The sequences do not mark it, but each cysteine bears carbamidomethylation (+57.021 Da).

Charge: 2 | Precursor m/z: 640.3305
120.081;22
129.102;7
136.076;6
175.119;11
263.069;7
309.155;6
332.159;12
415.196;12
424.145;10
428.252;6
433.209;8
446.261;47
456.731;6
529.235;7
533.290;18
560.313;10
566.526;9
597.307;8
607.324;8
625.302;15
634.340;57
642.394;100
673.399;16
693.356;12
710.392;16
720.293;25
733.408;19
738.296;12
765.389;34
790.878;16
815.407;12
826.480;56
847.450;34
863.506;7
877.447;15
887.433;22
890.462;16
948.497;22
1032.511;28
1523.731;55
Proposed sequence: [Formyl]-GVFTNVTSPTTK
Confidence: 0.90
Also possible: none
Calculated monoisotopic mass: 1278.6456 Da; Mass error: +0.7 ppm; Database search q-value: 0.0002; Observed mass: 1278.646 Da; Residues whose order the peaks leave open: G1-F3, P9-K12
Interpreted peaks:
120.081;22 "F immonium"
129.102;7 "y1-18"
136.076;6 "?"
175.119;11 "?"
263.069;7 "?"
309.155;6 "?"
332.159;12 "b3"
415.196;12 "b4-18"
424.145;10 "?"
428.252;6 "y4-18"
433.209;8 "b4"
446.261;47 "y4"
456.731;6 "?"
529.235;7 "b5-18"
533.290;18 "y5"
560.313;10 "?"
566.526;9 "?"
597.307;8 "?"
607.324;8 "?"
625.302;15 "?"
634.340;57 "y6"
642.394;100 "?"
673.399;16 "?"
693.356;12 "?"
710.392;16 "?"
720.293;25 "?"
733.408;19 "y7"
738.296;12 "?"
765.389;34 "?"
790.878;16 "?"
815.407;12 "?"
826.480;56 "?"
847.450;34 "y8"
863.506;7 "?"
877.447;15 "?"
887.433;22 "?"
890.462;16 "?"
948.497;22 "y9"
1032.511;28 "?"
1523.731;55 "?"

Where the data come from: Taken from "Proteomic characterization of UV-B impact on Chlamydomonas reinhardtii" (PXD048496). This sample is of Chlamydomonas reinhardtii origin. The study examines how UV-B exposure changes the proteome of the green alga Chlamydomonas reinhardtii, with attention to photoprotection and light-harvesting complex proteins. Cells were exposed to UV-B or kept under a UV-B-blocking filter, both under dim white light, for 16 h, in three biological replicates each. Sample conditions: material: cells, membrane-enriched pellet; treatment: control (UV-B blocked); time: 16 h; medium: High Salt Medium. Digestion of the proteins employed trypsin. Instrument of acquisition: Q Exactive HF.